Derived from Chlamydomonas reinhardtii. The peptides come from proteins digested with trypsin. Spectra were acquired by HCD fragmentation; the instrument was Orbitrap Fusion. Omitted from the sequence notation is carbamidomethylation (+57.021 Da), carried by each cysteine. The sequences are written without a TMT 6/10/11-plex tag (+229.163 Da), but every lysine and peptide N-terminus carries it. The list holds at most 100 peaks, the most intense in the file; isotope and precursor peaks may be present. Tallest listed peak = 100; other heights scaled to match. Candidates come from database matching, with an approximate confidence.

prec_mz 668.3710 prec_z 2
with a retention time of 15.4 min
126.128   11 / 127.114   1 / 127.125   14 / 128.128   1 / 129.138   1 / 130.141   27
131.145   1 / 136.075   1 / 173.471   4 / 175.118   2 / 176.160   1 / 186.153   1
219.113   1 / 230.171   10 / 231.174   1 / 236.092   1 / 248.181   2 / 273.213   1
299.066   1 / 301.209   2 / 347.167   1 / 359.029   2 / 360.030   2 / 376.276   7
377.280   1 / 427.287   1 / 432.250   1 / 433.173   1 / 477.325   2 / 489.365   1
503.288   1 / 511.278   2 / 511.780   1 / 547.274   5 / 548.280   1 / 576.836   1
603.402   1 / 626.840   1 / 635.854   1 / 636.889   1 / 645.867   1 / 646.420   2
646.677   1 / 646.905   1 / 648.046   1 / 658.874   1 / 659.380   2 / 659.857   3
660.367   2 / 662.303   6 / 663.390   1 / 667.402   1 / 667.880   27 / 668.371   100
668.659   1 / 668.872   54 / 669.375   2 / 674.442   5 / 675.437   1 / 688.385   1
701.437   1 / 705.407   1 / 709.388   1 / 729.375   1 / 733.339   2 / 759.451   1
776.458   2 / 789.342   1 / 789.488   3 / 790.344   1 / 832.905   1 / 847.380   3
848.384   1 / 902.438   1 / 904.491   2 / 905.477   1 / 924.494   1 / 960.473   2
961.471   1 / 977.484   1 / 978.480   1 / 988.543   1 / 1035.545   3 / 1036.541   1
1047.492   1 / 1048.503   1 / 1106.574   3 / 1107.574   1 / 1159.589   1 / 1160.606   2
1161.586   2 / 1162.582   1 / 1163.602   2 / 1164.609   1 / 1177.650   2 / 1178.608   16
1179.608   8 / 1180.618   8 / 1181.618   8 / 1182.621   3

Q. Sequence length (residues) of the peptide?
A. 8 residues long.

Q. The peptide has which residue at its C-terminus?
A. Lysine, i.e. K.

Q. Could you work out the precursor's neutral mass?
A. In daltons, 1334.727, from (m/z − 1.00728) × 2.

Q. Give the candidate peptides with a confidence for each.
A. AMDDANLK - firm

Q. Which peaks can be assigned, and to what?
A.
126.13	reporter ion
127.13	reporter ion
128.13	reporter ion
129.14	reporter ion
130.14	reporter ion
131.15	reporter ion
230.17	intact tag
231.17	intact tag isotope
273.21	a1
301.21	b1
376.28	y1
377.28	y1 isotope
432.25	b2
489.37	y2
547.27	b3
548.28	b3 isotope
603.40	y3
659.86	parent-NH3++
662.30	b4
668.37	parent++
668.87	parent++ isotope
669.38	parent++ 2nd isotope
674.44	y4
733.34	b5
847.38	b6
848.38	b6 isotope
904.49	y6
960.47	b7
961.47	b7 isotope
1035.55	y7
1036.54	y7 isotope

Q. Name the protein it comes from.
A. Uncharacterized protein (CHLRE_02g080600v5, A0A2K3E0I1), residues 372 to 379 (other genes whose proteins hold it: 1).

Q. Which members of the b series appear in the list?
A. b1, b2, b3, b4, b5, b6 and b7.